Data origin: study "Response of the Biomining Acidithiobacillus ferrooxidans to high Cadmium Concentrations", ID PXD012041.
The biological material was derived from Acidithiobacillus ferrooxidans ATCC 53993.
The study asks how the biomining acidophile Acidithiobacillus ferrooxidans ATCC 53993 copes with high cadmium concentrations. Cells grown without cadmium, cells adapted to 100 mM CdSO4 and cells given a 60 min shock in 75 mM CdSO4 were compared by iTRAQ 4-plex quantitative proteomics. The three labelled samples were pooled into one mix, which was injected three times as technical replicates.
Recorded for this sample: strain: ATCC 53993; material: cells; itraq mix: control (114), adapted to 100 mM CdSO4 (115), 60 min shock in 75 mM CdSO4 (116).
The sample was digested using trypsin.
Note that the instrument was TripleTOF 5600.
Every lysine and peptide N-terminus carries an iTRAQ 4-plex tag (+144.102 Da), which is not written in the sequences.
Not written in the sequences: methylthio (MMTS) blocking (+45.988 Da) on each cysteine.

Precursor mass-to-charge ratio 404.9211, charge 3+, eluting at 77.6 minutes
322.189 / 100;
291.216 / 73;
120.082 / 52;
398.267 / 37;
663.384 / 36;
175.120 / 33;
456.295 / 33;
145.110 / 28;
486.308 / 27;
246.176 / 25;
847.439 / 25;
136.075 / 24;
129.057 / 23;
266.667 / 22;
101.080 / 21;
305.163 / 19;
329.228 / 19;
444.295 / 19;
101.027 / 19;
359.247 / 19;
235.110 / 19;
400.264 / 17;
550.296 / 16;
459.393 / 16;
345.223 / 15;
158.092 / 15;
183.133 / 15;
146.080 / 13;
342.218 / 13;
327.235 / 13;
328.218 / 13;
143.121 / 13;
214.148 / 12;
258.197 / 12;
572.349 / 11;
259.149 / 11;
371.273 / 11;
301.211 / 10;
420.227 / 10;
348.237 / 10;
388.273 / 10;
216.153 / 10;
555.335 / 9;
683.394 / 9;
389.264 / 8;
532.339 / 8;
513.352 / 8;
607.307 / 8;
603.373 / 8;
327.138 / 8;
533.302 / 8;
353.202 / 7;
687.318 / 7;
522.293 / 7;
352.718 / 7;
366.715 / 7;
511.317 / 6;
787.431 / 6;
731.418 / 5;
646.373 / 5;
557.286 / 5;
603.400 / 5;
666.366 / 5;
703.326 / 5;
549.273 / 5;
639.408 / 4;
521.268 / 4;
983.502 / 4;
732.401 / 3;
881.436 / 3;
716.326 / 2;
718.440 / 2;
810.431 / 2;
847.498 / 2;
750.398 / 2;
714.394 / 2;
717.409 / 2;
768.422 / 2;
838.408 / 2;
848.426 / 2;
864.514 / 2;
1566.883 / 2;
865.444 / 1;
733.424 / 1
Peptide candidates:
  AIAIQQVGIR 90%
Modified residues: only the fixed ones
Formula: C51[13C]3H97N16[15N]O14
Theoretical neutral mass: 1211.7472 Da
Bond coverage: 7 of 9
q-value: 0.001
From protein: GTP cyclohydrolase FolE2 (folE2, A0A2W1K056)
Species: Acidithiobacillus ferrooxidans
Order not fixed by the main ion series: A1-I2, G8-I9
Explained peaks: whole tag 145.110, y1-NH3 158.092, y1 175.120, b2 329.228, y3 345.223, b3 400.264, y4 444.295, b4 513.352, y5-NH3 555.335, y5 572.349, y6-NH3 683.394